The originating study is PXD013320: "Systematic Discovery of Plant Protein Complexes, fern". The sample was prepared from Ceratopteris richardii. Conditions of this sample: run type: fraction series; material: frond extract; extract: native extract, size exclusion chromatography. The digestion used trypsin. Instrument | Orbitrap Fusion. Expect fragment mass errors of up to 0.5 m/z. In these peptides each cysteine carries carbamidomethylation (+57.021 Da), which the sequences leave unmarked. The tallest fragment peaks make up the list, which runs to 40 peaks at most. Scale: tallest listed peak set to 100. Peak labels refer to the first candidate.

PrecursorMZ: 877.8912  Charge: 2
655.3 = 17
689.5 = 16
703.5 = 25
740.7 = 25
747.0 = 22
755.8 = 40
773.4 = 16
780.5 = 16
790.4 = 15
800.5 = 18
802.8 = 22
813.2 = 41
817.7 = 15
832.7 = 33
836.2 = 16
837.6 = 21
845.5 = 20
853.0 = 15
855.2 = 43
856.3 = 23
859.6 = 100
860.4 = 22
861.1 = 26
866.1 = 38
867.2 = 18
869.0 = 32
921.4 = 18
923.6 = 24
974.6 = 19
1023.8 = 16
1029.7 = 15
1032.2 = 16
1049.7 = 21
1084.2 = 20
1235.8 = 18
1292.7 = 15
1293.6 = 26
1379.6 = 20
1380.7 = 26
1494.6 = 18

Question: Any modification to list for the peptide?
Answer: Nope.

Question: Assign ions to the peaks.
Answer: 689.5 [y(6)], 790.4 [y(7)], 921.4 [y(8)], 1049.7 [y(9)], 1235.8 [y(11)], 1379.6 [y(13)], 755.8 [y(14)(2+)], 1494.6 [b(14)], 773.4 [y(7)-17], 1293.6 [b(12)-17], 1292.7 [y(12) or b(12)-18], 869.0 [parent-18(2+)]

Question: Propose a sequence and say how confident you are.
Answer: MLMSGGEQMTDEALNK (99%)